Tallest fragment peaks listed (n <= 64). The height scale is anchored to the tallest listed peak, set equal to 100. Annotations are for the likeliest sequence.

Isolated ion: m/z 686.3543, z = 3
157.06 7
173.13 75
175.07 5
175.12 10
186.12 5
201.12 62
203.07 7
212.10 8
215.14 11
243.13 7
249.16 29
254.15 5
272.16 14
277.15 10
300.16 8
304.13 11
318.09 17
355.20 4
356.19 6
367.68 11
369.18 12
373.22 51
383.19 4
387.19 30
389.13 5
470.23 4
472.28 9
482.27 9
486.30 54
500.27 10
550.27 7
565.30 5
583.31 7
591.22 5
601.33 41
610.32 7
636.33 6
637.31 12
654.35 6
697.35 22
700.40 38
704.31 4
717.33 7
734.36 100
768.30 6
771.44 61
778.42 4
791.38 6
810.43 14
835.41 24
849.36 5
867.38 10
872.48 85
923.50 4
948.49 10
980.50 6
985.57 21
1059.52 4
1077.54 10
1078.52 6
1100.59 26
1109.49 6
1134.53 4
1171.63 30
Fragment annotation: 610.32 y4 | 697.35 y5 +S | 810.43 y6 +L | 923.50 y7 +L | 778.42 y12^2+ | 203.07 b2 +SD | 318.09 b3 +D | 389.13 b4 +A | 1134.53 b10 | 1059.52 b9-18 | 175.07 a2
What it could be:
1) SDDALLK[+57.0215]NYGLLSC[+57.0215]FRK	less likely, 35%
Observed mass: 2056.041 Da

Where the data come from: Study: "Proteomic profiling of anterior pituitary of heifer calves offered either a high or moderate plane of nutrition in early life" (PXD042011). The biological source of the sample is Bos taurus. Sample details: material: anterior pituitary; time: 21 weeks of age. The sample was digested using trypsin. Tandem mass spectra were obtained on Q Exactive HF by means of HCD fragmentation.